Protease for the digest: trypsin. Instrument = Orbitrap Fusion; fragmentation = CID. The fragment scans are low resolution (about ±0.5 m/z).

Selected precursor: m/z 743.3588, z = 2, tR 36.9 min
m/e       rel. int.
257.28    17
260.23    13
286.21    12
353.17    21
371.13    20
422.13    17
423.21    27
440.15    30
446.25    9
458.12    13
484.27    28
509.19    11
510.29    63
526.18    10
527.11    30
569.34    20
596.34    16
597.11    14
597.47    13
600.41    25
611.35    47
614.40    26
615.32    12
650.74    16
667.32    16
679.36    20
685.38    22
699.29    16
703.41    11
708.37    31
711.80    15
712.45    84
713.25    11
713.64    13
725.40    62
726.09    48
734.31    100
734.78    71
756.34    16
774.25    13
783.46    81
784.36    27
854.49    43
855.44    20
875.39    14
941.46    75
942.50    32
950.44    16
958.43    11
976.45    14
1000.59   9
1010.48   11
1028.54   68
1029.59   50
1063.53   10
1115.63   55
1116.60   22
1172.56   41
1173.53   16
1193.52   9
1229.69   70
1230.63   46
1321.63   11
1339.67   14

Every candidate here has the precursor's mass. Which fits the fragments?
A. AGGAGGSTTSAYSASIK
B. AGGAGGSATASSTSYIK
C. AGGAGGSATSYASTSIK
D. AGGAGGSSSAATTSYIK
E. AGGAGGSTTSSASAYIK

Option D: AGGAGGSSSAATTSYIK.

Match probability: 99%
Interpreted peaks: {"y2": 260.23, "y3": 423.21, "y4": 510.29, "y5": 611.35, "y6": 712.45, "y7": 783.46, "y8": 854.49, "y9": 941.46, "y10": 1028.54, "y11": 1115.63, "y12": 1172.56, "y13": 1229.69, "y14 2+": 650.74, "y15 2+": 679.36, "b4": 257.28, "b6": 371.13, "b7": 458.12, "b10": 703.41, "b11": 774.25, "b12": 875.39, "b13": 976.45, "b14": 1063.53, "b16": 1339.67, "y10-H2O": 1010.48, "b6-H2O": 353.17, "b7-H2O": 440.15, "b10-H2O": 685.38, "b11-H2O": 756.34, "b13-H2O": 958.43, "b16-H2O": 1321.63, "a5": 286.21, "prec-H2O 2+": 734.31, "y6 M+1": 713.25, "y7 M+1": 784.36, "y8 M+1": 855.44, "y9 M+1": 942.50, "y10 M+1": 1029.59, "y11 M+1": 1116.60, "y12 M+1": 1173.53, "y13 M+1": 1230.63}